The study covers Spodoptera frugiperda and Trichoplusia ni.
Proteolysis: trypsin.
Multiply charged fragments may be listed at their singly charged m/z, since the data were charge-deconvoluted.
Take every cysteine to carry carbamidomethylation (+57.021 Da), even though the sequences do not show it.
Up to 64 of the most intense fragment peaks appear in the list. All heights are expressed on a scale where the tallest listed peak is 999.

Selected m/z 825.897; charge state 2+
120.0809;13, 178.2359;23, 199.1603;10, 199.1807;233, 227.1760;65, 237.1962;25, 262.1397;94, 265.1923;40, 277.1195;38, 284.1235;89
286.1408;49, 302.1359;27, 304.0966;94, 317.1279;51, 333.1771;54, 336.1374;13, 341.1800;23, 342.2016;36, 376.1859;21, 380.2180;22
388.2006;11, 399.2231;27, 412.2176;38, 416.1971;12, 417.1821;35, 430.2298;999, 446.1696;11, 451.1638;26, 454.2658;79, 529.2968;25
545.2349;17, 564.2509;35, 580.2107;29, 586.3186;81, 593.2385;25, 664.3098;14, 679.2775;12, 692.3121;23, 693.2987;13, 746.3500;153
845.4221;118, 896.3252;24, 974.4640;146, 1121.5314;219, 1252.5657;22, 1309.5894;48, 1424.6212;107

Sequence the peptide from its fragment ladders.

The neutral mass is 1649.779 Da for the 2+ precursor at m/z 825.897.

y ions in order from the C-terminus, measured from water plus a proton (19.018):
y2 262.1397: +243.1219 = possibly D + K, or R + S (order not shown)
y3 333.1771: +71.0374 = A
y4 430.2298: +97.0527 = P
y5 529.2968: +99.0670 = V
y6 586.3186: +57.0218 = G
y7 746.3500: +160.0314 = C(+57.02)
y8 845.4221: +99.0721 = V
y9 974.4640: +129.0419 = E
y10 1121.5314: +147.0674 = F
y11 1252.5657: +131.0343 = M
y12 1309.5894: +57.0237 = G
y13 1424.6212: +115.0318 = D
Subtracting the last y ion from MH+: 226.17 = a mass that would fit L/I + L/I

From the N-terminus, the b series, with one proton (1.007) as its origin:
b2 227.1760: +226.1687 = a mass that would fit L/I + L/I
b3 342.2016: +115.0256 = D
b4 399.2231: +57.0215 = G

Partial sequence: <gap 226.1687>DGMFEVCGVPA<gap 243.1219>.

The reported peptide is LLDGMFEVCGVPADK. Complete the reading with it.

LL accounts for the 226.1687 gap (calc. 226.168).
DK accounts for the 243.1219 gap (calc. 243.122).
The peptide's calculated mass is 1649.779 Da.

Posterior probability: 0.99
Peak assignments: {"y4": 430.2298, "a2": 199.1807, "y10": 1121.5314, "y7": 746.3500, "y9": 974.4640, "y8": 845.4221, "y13": 1424.6212, "int. DGM": 304.0966, "y2": 262.1397, "int. PAD": 284.1235, "y6": 586.3186, "b2": 227.1760, "y3": 333.1771, "int. VCG": 317.1279, "int. LDG": 286.1408, "y12": 1309.5894, "int. FE": 277.1195, "y4-H2O": 412.2176, "b3": 342.2016, "int. LDGM": 417.1821, "b4": 399.2231, "int. DGMF": 451.1638, "y5": 529.2968, "y11": 1252.5657, "int. FEV": 376.1859, "int. GMF": 336.1374, "immonium F": 120.0809, "int. VCGV": 416.1971, "int. EVCG": 446.1696}